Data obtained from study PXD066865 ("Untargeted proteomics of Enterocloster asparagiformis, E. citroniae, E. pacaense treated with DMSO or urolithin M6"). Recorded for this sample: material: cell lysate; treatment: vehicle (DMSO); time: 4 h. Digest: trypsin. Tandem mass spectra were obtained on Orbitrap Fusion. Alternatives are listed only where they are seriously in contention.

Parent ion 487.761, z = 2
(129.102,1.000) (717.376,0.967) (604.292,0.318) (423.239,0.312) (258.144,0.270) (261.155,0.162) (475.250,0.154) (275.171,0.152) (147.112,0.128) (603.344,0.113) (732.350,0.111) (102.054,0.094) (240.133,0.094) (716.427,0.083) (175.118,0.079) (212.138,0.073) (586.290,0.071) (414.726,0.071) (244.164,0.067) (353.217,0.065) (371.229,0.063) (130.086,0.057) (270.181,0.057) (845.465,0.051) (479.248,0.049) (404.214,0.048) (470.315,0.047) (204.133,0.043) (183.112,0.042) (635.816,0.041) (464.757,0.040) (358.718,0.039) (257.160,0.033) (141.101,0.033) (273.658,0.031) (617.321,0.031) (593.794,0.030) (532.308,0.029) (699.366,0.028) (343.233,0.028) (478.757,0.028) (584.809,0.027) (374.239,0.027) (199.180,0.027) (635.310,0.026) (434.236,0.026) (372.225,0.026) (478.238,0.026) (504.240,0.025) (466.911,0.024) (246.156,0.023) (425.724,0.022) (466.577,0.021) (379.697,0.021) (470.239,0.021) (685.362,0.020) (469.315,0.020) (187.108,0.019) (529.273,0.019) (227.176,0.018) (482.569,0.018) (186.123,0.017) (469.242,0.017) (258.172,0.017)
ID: (+27.99)-TKLEAEGAK
P(correct): 0.65
Alternatives: T(+27.99)KLEAEGAK, probability 0.15
Same sequence; the site is what is uncertain.
Fragment annotation, taking the likeliest candidate:
- 147.112: y1
- 275.171: y3
- 404.214: y4
- 475.250: y5
- 604.292: y6
- 717.376: y7
- 845.465: y8
- 423.239: y8++
- 258.144: b2
- 371.229: b3
- 129.102: y1-H2O
- 130.086: y1-NH3
- 257.160: y3-H2O
- 699.366: y7-H2O
- 414.726: y8-NH3++
- 240.133: b2-H2O
- 353.217: b3-H2O
- 102.054: a1
- 343.233: a3
- 478.757: prec-H2O++
- 479.248: prec-NH3++